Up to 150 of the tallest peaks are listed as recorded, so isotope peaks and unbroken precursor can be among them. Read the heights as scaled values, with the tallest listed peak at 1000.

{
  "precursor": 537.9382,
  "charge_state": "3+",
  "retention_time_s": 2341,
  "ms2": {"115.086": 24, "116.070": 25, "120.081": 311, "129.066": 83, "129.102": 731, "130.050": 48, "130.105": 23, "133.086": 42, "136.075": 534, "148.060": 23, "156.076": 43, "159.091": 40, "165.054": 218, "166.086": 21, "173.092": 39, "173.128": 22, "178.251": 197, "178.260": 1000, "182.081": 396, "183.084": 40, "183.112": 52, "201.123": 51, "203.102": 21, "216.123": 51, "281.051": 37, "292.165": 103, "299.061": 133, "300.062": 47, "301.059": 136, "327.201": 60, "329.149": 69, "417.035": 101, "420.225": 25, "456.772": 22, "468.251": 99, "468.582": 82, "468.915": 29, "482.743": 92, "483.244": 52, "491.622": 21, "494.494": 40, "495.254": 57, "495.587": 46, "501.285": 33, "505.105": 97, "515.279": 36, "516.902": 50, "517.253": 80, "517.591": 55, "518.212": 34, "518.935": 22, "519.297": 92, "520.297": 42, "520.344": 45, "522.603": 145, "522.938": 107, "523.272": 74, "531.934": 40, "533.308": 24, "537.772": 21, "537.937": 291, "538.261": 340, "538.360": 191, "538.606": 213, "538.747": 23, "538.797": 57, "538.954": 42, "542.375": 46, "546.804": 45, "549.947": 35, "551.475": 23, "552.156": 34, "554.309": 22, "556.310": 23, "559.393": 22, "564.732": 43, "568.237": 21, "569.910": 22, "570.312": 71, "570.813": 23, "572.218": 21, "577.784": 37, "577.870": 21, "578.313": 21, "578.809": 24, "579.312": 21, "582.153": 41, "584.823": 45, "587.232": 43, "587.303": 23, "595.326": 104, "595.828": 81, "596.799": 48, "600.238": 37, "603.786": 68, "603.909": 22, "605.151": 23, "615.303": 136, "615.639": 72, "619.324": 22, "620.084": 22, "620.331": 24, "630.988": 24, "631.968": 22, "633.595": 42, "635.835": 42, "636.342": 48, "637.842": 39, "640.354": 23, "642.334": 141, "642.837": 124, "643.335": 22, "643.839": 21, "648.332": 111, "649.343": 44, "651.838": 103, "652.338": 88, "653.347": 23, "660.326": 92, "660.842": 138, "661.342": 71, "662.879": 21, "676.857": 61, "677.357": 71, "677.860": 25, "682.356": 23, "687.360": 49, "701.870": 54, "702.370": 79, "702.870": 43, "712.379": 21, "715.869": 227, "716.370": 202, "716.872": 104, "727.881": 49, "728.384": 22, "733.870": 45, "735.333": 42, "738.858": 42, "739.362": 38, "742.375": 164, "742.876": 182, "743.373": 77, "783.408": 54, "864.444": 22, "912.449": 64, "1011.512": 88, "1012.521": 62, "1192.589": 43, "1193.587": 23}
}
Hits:
#1 GAYKVETKKYDFY, near certain
Modified residues: none | Elemental formula: C77H110N16O22 | Precursor mass error: -3.3 ppm | Matched intensity: 35% | Organism: Homo sapiens | Observed mass: 1610.793 Da | Stretches of unproven order: T7-K8, K9-Y10
Peaks accounted for:
120.081 → F immonium
129.066 → b2
136.075 → Y immonium
182.081 → y1
183.084 → y1 isotope
329.149 → y2
420.225 → b4
482.743 → y7++
483.244 → y7++ isotope
495.254 → y11+++
495.587 → y11+++ isotope
501.285 → b5-H2O
518.935 → y12+++
519.297 → b5
520.297 → b5 isotope
531.934 → precursor-H2O+++
537.937 → precursor+++
584.823 → b10++
596.799 → y9++
642.334 → b11++
642.837 → b11++ isotope
643.335 → b11++ 2nd isotope
643.839 → b11++ 3rd isotope
648.332 → b6
651.838 → y10-H2O++
652.338 → y10-H2O++ isotope
660.842 → y10++
661.342 → y10++ isotope
715.869 → b12++
716.370 → b12++ isotope
716.872 → b12++ 2nd isotope
733.870 → y11-NH3++
735.333 → y5
742.375 → y11++
742.876 → y11++ isotope
743.373 → y11++ 2nd isotope
1192.589 → y9
1193.587 → y9 isotope

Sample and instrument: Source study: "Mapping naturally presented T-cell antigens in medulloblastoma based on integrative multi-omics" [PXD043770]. Taxon: Homo sapiens. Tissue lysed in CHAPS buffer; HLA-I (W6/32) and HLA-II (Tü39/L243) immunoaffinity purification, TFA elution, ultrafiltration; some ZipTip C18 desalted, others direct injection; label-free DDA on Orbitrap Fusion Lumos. Conditions of this sample: material: brain tumor tissue; clinical group: medulloblastoma; extract: HLA class II immunoprecipitation (Tü39 and L243). No protease step here; the peptides were measured undigested. Peptides were fragmented with HCD and the spectra were recorded on Orbitrap Fusion Lumos.